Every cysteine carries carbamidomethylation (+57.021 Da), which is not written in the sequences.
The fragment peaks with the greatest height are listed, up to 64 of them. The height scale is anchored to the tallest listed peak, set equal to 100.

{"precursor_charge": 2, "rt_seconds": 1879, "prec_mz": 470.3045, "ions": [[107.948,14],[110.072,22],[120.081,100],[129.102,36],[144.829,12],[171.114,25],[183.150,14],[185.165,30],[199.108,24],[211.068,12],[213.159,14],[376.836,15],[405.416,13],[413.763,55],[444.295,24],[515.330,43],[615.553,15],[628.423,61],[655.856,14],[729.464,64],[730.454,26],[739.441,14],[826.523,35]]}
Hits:
1. IPTLAIGVR (confidence 99%)
Formula: C43H78N12O11
Calculated monoisotopic mass: 938.5913 Da
Explained intensity: 51%
Bond coverage: 5 of 8
Precursor neutral mass: 938.594 Da
Residues whose order the peaks leave open: I6-R9
Ions assigned: 444.295 is y4, 515.330 is y5, 628.423 is y6, 729.464 is y7, 826.523 is y8, 413.763 is y8²⁺, 183.150 is a2, 171.114 is int(IG), 199.108 is int(PT)

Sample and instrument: Recorded for this sample: organism: Plasmodium falciparum; strain: NF54; extract: streptavidin pull-down of biotinylated proteins; method: nanoLC-MS/MS Orbitrap Exploris 480 DDA positive mode. The enzyme used for digestion was trypsin. The method of fragmentation was HCD.